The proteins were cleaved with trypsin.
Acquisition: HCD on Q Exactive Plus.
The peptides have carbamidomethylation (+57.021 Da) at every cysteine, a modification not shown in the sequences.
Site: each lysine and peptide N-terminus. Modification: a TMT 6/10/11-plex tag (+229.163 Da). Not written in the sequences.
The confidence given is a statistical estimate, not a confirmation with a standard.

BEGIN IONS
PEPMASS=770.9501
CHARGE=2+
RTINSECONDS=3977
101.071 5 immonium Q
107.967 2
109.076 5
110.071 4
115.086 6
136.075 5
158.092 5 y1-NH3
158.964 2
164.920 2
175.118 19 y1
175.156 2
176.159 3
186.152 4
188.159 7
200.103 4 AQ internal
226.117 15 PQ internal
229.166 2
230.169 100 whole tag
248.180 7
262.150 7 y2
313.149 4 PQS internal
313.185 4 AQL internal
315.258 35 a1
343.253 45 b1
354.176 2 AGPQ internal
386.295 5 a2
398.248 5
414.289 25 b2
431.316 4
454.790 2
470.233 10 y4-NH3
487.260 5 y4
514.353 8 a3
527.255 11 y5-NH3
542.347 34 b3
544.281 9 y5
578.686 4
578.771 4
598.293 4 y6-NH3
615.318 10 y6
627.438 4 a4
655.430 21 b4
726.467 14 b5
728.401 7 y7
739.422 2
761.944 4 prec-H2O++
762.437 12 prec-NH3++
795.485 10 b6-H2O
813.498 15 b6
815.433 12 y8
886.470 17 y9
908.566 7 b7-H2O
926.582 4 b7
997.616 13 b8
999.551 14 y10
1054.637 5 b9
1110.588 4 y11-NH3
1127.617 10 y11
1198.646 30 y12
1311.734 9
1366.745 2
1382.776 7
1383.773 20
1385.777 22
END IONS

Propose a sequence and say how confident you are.
#1 IAQLASIAGPQSR | high